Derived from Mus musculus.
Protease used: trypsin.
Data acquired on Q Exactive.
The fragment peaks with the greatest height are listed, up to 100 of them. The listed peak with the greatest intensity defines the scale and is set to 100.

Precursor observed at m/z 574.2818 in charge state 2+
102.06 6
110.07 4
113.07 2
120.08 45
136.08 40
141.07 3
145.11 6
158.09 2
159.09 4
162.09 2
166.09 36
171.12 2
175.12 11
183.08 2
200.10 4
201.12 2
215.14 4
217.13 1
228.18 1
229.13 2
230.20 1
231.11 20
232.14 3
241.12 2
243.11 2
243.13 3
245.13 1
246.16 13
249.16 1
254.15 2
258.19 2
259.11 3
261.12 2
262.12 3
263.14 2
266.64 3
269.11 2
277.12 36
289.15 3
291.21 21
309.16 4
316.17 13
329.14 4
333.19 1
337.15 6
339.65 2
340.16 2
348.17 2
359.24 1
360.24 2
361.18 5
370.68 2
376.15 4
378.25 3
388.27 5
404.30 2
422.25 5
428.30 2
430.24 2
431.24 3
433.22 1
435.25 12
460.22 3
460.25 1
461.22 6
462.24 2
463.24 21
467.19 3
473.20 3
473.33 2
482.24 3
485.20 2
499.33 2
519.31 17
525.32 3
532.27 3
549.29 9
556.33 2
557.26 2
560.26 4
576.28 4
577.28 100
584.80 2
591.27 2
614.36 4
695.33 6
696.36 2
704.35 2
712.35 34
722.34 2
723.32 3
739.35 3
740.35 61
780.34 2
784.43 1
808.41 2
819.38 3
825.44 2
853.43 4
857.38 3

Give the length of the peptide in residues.
It contains 8 residues.

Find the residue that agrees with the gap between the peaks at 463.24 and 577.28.
The separation is 114.04, consistent with asparagine (N) at residue mass 114.04.

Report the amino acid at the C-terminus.
Phenylalanine [F].

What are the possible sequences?
[iTRAQ4plex]-GNFNYIEF (prob. 98%)

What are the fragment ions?
- 166.09: y1+
- 316.17: b2+
- 463.24: b3+
- 577.28: b4+
- 740.35: b5+
- 853.43: b6+
- 277.12: y2-H2O+
- 560.26: b4-NH3+
- 722.34: b5-H2O+
- 723.32: b5-NH3+
- 435.25: a3+
- 549.29: a4+
- 712.35: a5+
- 825.44: a6+
- 215.14: internal IE-CO
- 243.13: internal IE
- 262.12: internal NF
- 102.06: imm. E
- 120.08: imm. F
- 136.08: imm. Y
- 145.11: cleaved tag

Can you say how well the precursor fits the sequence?
Using the theoretical m/z of 574.2807, one obtains an error of +2.0 ppm.

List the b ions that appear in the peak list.
b2, b3, b4, b5 and b6.